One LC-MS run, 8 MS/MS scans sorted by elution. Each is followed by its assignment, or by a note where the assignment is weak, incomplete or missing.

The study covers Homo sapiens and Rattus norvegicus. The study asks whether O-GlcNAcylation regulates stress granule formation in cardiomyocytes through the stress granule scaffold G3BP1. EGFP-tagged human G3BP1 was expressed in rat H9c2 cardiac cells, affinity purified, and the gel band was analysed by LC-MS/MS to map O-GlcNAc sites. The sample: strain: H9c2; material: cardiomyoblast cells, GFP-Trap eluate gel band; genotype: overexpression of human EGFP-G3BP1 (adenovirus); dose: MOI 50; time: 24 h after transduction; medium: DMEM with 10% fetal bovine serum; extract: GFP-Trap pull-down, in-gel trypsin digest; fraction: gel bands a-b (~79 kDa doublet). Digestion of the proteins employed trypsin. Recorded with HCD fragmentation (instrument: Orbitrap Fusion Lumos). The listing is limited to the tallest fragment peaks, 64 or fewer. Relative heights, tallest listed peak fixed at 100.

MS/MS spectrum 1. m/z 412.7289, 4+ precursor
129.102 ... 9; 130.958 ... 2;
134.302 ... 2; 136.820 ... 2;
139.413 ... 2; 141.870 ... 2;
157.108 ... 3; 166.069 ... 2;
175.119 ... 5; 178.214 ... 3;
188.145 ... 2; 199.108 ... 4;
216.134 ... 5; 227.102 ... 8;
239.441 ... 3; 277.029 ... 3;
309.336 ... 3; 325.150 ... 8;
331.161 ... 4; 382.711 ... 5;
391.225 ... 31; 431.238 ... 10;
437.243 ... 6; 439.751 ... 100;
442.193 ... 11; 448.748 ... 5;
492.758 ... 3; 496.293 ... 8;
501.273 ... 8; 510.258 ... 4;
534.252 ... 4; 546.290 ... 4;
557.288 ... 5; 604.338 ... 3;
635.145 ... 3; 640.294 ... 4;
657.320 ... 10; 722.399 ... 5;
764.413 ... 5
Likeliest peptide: SKPESQIPPQRPQR
How sure: good
Peaks accounted for: 439.75 y7++, 391.23 y6++, 442.19 int PESQ, 431.24 y7-NH3++, 657.32 b6+, 496.29 y8++, 227.10 int PE, 382.71 y6-NH3++, 764.41 y6-NH3+, 175.12 y1+, 216.13 b2+, 199.11 b2-NH3+, 640.29 b6-NH3+, 157.11 y1-H2O+

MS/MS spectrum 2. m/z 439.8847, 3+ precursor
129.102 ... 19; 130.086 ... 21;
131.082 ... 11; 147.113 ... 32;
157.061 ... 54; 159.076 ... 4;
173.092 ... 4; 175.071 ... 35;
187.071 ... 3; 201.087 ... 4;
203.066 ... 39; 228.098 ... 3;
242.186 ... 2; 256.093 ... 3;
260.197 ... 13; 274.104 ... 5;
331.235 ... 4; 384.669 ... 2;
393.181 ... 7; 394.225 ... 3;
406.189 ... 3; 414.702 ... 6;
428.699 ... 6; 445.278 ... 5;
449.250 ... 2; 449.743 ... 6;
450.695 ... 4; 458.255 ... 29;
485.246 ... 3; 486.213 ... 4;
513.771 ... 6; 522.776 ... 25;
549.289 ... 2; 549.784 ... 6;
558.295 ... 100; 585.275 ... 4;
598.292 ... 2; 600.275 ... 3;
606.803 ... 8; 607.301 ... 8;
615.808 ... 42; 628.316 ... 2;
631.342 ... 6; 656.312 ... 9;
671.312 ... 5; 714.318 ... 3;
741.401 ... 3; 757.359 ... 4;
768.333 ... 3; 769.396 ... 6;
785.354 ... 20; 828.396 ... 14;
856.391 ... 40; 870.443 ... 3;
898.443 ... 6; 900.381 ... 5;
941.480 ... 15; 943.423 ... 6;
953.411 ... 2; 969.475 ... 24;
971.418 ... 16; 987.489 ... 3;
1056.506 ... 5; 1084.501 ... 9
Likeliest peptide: SDAEQRGENALK
How sure: firm
Peaks accounted for: 558.30 y10++, 615.81 y11++, 203.07 b2+, 175.07 a2+, 147.11 y1+, 458.26 y8++, 522.78 y9++, 130.09 y1-NH3+, 129.10 y1-H2O+, 260.20 y2+, 607.30 y11-NH3++, 606.80 y11-H2O++, 513.77 y9-H2O++, 549.78 y10-NH3++, 449.74 y8-NH3++, 631.34 y6+, 445.28 y4+, 274.10 b3+, 173.09 int AE-CO, 159.08 int DA-CO, 201.09 int AE, 331.24 y3+, 394.23 y7++, 187.07 int DA, 256.09 b3-H2O+, 485.25 int AEQR, 549.29 y10-H2O++, 449.25 y8-H2O++, 242.19 y2-H2O+

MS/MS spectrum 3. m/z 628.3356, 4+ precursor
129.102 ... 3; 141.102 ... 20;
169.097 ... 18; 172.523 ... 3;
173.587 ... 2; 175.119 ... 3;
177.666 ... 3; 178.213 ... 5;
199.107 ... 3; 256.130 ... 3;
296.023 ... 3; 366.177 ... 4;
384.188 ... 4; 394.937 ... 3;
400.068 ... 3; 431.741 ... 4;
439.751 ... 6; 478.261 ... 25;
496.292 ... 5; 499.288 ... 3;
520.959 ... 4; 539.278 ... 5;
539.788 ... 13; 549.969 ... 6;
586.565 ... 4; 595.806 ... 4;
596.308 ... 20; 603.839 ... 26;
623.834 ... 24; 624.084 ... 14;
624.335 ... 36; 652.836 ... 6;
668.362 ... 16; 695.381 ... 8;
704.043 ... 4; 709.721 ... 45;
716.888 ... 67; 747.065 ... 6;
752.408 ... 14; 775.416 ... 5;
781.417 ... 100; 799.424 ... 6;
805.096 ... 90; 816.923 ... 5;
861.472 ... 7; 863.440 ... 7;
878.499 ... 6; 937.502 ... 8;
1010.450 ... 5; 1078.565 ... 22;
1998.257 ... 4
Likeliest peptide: PASQPRPESKPESQIPPQRPQR
How sure: firm
Peaks accounted for: 781.42 y20+++, 805.10 y21+++, 716.89 y12++, 709.72 y18+++, 624.34 prec-NH3++++ M+1, 603.84 y10++, 478.26 y12+++, 623.83 prec-H2O++++, 1078.57 b10+, 141.10 a2+, 169.10 b2+, 668.36 y11++, 624.08 prec-NH3++++, 752.41 y19+++, 539.79 b10++, 695.38 int PRPESK, 937.50 y16++, 861.47 y7-NH3+, 863.44 b8+, 549.97 y14+++, 439.75 y7++, 652.84 b12++, 878.50 y7+, 816.92 b15++, 496.29 y8++, 384.19 b4+, 366.18 b4-H2O+, 520.96 y13+++, 175.12 y1+, 256.13 b3+

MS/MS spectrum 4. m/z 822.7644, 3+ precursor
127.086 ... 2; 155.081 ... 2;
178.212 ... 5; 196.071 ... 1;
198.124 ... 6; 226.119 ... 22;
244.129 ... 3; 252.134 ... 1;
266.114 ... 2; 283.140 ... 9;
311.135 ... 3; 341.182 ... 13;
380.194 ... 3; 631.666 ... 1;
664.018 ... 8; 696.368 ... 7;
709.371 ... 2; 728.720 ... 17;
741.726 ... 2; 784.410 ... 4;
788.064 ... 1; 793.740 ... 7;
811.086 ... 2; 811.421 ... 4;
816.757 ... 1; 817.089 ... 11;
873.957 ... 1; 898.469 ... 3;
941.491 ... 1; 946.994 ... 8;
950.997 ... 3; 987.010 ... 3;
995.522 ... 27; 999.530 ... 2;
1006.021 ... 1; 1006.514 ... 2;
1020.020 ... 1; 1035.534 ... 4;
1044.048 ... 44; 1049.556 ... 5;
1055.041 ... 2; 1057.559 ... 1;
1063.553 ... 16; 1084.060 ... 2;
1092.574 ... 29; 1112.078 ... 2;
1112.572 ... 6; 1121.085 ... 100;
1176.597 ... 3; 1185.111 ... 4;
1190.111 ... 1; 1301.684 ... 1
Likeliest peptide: PQGPPPPPQGGRPPRPAQGQQPPQ
How sure: good
Peaks accounted for: 1121.09 y22++, 1044.05 y20++, 1092.57 y21++, 995.52 y19++, 226.12 b2+, 728.72 y21+++, 1063.55 b21++, 341.18 y3+, 817.09 prec-NH3+++, 283.14 b3+, 946.99 y18++, 1112.57 y22-NH3++, 198.12 a2+, 1185.11 y23++, 1035.53 y20-NH3++, 1176.60 y23-NH3++, 898.47 y17++, 244.13 y2+, 987.01 y19-NH3++, 380.19 b4+, 999.53 b20++, 1112.08 b22++, 127.09 int GP-CO, 155.08 int GP, 1055.04 b21-NH3++, 1084.06 y21-NH3++, 266.11 b3-NH3+, 816.76 prec-H2O+++, 252.13 int GPP

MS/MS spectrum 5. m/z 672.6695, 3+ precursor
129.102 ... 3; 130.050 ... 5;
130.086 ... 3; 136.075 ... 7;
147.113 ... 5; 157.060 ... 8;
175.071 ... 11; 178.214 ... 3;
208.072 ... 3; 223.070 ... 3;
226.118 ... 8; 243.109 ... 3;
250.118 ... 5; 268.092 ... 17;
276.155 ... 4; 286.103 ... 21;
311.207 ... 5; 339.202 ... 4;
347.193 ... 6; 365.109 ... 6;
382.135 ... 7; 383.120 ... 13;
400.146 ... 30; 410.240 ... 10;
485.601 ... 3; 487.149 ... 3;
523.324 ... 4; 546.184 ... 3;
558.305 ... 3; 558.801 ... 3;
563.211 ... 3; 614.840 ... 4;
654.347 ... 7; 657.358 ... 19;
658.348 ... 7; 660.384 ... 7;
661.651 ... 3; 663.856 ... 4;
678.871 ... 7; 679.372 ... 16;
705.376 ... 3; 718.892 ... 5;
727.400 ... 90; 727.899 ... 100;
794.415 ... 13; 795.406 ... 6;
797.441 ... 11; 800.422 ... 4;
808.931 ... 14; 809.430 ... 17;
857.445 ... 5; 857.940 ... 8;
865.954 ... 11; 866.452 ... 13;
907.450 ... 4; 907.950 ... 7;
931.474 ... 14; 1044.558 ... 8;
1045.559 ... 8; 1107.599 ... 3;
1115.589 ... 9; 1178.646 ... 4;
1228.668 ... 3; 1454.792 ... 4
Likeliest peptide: [Acetyl]-DQNYPGAIAIHHPNVAEK
How sure: fair
Peaks accounted for: 727.90 y14++ M+1, 727.40 y14++, 400.15 b3+, 286.10 b2+, 657.36 y6+, 268.09 b2-H2O+, 809.43 y15++ M+1, 931.47 y8+, 808.93 y15++, 383.12 b3-NH3+, 866.45 y16++ M+1, 794.42 y7+, 865.95 y16++, 410.24 int PGAIA, 1115.59 y10+, 226.12 int PGA, 857.94 y16-NH3++ M+1, 1045.56 y9+ M+1, 1044.56 y9+, 678.87 y13++, 382.14 b3-H2O+, 136.08 immonium Y, 347.19 y3+, 718.89 y14-NH3++, 130.05 a1+, 147.11 y1+, 857.45 y16-NH3++, 339.20 int PGAI, 276.16 y2+, 614.84 y11++, 523.32 int PGAIAI, 800.42 y15-NH3++, 129.10 y1-H2O+, 1228.67 y11+, 563.21 b4+, 546.18 b4-NH3+, 558.31 y10++, 243.11 int QN, 130.09 y1-NH3+

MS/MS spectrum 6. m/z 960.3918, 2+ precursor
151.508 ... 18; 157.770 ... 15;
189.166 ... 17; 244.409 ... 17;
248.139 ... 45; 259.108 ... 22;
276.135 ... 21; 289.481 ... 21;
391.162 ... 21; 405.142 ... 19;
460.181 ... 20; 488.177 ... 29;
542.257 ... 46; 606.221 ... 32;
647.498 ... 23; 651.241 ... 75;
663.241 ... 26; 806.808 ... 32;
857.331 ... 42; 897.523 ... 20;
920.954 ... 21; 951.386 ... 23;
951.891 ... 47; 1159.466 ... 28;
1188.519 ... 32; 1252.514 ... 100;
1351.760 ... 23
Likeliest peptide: QFDNYGEEFTM[Oxidation]HDTIG
How sure: good
Peaks accounted for: 1252.51 y11+, 651.24 b5-NH3+, 951.89 prec-NH3++, 542.26 y5+, 248.14 a2+, 857.33 b14-H2O++, 1188.52 y11-CH4SO+, 806.81 b13-H2O++, 488.18 b4-NH3+, 951.39 prec-H2O++, 259.11 b2-NH3+, 391.16 b3+, 276.14 b2+

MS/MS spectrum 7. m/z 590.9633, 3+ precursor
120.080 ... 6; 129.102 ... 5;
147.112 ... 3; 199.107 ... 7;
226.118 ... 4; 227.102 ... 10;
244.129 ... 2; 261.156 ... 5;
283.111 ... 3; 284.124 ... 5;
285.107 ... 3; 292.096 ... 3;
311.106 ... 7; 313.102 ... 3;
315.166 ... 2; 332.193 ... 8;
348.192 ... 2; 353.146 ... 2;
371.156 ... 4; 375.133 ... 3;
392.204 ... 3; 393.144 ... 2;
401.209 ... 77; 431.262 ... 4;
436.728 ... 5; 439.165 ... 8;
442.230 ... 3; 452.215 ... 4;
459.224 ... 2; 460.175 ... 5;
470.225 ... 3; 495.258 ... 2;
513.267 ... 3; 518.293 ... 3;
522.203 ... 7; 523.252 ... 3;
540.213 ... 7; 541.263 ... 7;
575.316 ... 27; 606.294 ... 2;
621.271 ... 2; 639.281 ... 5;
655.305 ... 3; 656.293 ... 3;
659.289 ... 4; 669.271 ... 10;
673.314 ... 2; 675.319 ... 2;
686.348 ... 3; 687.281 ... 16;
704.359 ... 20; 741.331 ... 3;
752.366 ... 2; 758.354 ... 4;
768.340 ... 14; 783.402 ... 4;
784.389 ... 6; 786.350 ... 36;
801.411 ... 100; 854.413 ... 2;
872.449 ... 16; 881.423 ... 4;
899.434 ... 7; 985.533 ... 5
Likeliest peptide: FM[Dioxidation]QTFVLAPEGSVANK
How sure: good
Peaks accounted for: 801.41 y8+, 401.21 y8++, 786.35 b6+, 575.32 y6+, 704.36 y7+, 687.28 b5+, 872.45 y9+, 768.34 b6-H2O+, 227.10 int PE, 669.27 b5-H2O+, 332.19 y3+, 439.17 b3+, 199.11 int PE-CO, 541.26 int PEGSVA, 311.11 b2+, 522.20 b4-H2O+, 540.21 b4+, 899.43 b7+, 120.08 immonium F, 784.39 y8-NH3+, 261.16 y2+, 436.73 y9++, 985.53 y10+, 129.10 y1-H2O+, 284.12 int PEG, 783.40 y8-H2O+, 659.29 a5+, 881.42 b7-H2O+, 431.26 y4+, 371.16 int PEGS, 758.35 a6+, 470.23 int PEGSV, 292.10 int M[Dioxidation]Q, 147.11 y1+, 283.11 a2+, 392.20 y8-H2O++, 375.13 int M[Dioxidation]QT-H2O, 686.35 y7-H2O+, 518.29 y5+, 348.19 int TFV, 315.17 y3-NH3+, 244.13 y2-NH3+, 393.14 int M[Dioxidation]QT

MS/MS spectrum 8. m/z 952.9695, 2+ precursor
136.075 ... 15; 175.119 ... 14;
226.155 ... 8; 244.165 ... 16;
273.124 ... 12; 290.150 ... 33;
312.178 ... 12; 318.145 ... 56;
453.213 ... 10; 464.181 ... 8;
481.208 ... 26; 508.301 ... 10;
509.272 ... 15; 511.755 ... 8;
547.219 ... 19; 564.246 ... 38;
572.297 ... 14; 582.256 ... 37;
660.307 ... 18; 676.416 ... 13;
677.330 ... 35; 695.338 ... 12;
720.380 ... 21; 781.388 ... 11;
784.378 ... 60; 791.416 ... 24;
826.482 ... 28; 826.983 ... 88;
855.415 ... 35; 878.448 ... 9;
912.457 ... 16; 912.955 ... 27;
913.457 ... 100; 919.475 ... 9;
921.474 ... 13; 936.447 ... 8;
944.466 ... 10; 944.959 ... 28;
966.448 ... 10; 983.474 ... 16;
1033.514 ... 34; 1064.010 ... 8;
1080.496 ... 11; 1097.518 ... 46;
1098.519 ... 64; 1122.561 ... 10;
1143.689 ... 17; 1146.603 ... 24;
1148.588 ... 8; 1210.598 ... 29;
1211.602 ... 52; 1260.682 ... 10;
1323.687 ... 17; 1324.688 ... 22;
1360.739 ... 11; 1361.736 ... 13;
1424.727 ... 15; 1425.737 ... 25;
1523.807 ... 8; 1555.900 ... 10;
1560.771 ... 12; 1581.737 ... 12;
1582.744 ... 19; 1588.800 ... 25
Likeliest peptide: [Delta:H(2)C(2)]-QYYTLLNQAPDM[Oxidation]LHR
How sure: good
Peaks accounted for: 784.38 y6+, 318.15 b2+, 1097.52 y9+, 564.25 b4-H2O+, 582.26 b4+, 855.42 y7+, 677.33 b5-H2O+, 1033.51 y9-CH4SO+, 290.15 a2+, 1210.60 y10+, 481.21 b3+, 1425.74 y12+ M+1, 1146.60 y10-CH4SO+, 791.42 y7-CH4SO+, 1324.69 y11+ M+1, 720.38 y6-CH4SO+, 1323.69 y11+, 983.47 y8+, 136.08 immonium Y, 1424.73 y12+, 175.12 y1+, 572.30 y4+, 1361.74 y12-CH4SO+ M+1, 312.18 y2+, 695.34 b5+, 1360.74 y12-CH4SO+, 1080.50 y9-NH3+, 966.45 y8-NH3+, 944.47 prec-NH3++, 453.21 a3+, 508.30 y4-CH4SO+, 919.48 y8-CH4SO+, 464.18 b3-NH3+, 1523.81 y13-CH4SO+